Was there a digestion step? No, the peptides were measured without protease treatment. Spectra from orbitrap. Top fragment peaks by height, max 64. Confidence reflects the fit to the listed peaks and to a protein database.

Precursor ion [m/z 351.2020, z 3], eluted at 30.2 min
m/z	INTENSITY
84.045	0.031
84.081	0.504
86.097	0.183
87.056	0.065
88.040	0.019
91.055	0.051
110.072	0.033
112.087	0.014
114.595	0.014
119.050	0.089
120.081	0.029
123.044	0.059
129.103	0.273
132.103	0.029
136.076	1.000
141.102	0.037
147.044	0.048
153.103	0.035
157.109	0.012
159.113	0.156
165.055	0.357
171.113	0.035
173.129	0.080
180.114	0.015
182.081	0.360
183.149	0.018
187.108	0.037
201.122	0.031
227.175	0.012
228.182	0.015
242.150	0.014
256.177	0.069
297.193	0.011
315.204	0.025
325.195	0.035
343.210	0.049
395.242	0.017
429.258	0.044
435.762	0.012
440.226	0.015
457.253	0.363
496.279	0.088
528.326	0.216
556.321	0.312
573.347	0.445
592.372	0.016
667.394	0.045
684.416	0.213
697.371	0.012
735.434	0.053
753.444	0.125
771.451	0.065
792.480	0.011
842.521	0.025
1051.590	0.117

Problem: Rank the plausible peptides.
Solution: RVSNVKSVY
ID confidence: firm, 99%

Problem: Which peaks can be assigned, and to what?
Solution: {"y1": 182.081, "y4": 496.279, "b2": 256.177, "b3": 343.210, "b4": 457.253, "b5": 556.321, "b6": 684.416, "b7": 771.451, "b8(2+)": 435.762, "b3-H2O": 325.195, "b4-NH3": 440.226, "b6-NH3": 667.394, "b7-H2O": 753.444, "a2": 228.182, "a4": 429.258, "a5": 528.326, "prec": 1051.590, "internal VS-CO": 159.113, "internal VS": 187.108, "internal VKS-H2O": 297.193, "internal VKS": 315.204, "K-NH3 immonium": 84.081, "N immonium": 87.056, "R-NH3 immonium": 112.087, "Y immonium": 136.076}

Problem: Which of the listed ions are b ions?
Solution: b2, b3, b4, b5, b6, b7 and b8.